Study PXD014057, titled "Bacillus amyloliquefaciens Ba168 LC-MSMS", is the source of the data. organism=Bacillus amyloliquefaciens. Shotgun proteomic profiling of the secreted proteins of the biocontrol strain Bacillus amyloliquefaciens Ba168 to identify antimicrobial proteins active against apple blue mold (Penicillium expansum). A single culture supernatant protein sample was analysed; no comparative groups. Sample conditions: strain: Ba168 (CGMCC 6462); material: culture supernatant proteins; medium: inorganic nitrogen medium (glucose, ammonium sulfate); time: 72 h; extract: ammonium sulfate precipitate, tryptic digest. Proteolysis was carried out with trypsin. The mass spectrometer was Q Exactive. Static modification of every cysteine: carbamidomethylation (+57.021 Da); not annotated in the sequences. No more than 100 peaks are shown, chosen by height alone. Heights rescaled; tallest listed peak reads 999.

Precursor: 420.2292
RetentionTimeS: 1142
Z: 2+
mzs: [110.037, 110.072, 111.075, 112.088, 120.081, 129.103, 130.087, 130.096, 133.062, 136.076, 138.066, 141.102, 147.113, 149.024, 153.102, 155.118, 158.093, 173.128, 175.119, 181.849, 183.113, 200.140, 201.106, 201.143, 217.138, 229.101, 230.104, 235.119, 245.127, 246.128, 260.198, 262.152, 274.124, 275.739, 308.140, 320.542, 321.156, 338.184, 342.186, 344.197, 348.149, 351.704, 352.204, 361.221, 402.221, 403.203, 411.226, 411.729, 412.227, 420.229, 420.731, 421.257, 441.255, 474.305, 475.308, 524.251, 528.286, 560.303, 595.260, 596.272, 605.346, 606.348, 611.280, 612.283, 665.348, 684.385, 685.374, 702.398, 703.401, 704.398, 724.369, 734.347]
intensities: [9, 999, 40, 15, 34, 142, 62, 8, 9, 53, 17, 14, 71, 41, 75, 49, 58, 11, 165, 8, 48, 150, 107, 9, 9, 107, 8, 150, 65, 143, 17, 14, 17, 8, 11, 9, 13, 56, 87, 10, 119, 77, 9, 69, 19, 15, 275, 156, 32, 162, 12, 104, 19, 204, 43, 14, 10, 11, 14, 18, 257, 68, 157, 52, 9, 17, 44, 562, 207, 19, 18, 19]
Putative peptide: HPMLVSR
ID confidence: fairly confident
Modifications: none | Molecular formula: C36H62N12O9S | Share of listed intensity explained: 70% | Protein: ATP synthase gamma chain (atpG, A0A0D7XMK1) | Residues: 65-71 | Organism: Bacillus amyloliquefaciens | Stretches of unproven order: none
Peaks accounted for: 110.072: Imm-H; 111.075: Imm-H M+1; 112.088: Imm-R-NH3; 158.093: y1-NH3; 175.119: y1; 201.106: internal-PM-CO; 229.101: internal-PM; 230.104: internal-PM M+1; 235.119: b2; 245.127: y2-NH3; 262.152: y2; 342.186: internal-PML; 344.197: y3-NH3; 348.149: b3-H2O; 351.704: y6^2+; 352.204: y6^2+ M+1; 361.221: y3; 411.226: parent-H2O^2+; 411.729: parent-H2O^2+ M+1; 412.227: parent-H2O^2+ M+2; 441.255: internal-PMLV; 474.305: y4; 475.308: y4 M+1; 528.286: internal-PMLVS; 560.303: b5-H2O; 605.346: y5; 606.348: y5 M+1; 665.348: b6; 684.385: y6-H2O; 685.374: y6-NH3; 702.398: y6; 703.401: y6 M+1